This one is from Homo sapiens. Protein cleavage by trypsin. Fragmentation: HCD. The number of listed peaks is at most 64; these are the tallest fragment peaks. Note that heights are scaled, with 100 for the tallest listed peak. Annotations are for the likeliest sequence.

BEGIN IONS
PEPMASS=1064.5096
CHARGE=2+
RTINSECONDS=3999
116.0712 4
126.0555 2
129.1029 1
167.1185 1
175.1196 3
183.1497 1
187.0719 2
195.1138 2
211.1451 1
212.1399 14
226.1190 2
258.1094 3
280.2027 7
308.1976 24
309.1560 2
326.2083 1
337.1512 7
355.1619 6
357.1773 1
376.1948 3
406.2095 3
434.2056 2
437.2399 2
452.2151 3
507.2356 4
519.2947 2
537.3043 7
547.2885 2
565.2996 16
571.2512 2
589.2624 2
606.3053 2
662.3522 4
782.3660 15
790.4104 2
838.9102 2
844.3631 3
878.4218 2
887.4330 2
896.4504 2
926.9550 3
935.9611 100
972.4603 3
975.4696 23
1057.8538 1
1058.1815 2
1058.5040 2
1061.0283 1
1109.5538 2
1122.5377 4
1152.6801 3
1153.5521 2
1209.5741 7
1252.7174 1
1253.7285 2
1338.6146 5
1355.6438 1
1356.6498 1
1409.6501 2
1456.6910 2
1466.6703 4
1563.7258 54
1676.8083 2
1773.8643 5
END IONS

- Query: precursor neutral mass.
  2127.005 Da = 2 × (m/z − 1.00728).

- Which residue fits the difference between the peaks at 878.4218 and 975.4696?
  Subtraction gives 97.0478, which matches the residue mass of proline (P) (97.0528).

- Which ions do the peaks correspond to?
  167.1185  internal PP-CO
175.1196  y1
183.1497  internal PL-CO
187.0719  b2
195.1138  internal PP
211.1451  internal PL
226.1190  internal GAP
258.1094  b3
308.1976  internal PPL
337.1512  b4-H2O
355.1619  b4
376.1948  y4
434.2056  b5-H2O
452.2151  b5
507.2356  y5
537.3043  a6
547.2885  b6-H2O
565.2996  b6
589.2624  internal PGAESF
606.3053  y6
662.3522  b7
782.3660  y16^2+
790.4104  b9
838.9102  y17^2+
878.4218  y9
887.4330  y18^2+
926.9550  y19-H2O^2+
935.9611  y19^2+
975.4696  y10
1122.5377  y11
1153.5521  b12
1209.5741  y12
1338.6146  y13
1409.6501  y14
1466.6703  y15
1563.7258  y16
1676.8083  y17
1773.8643  y18

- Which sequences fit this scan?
  EGAPPLPGAESFPGSQVMGSGR, probability 99%

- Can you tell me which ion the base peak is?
  m/z 935.9611 is identified as y19^2+, representing the last 19 residues (PPLPGAESFPGSQVMGSGR), charge 2+.

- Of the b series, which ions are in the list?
  b2, b3, b4, b5, b6, b7, b9 and b12.

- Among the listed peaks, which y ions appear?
  y1, y4, y5, y6, y9, y10, y11, y12, y13, y14, y15, y16, y17, y18 and y19.

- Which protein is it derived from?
  Pleckstrin homology domain-containing family N member 1 (PLEKHN1, Q494U1), residues 319 to 340.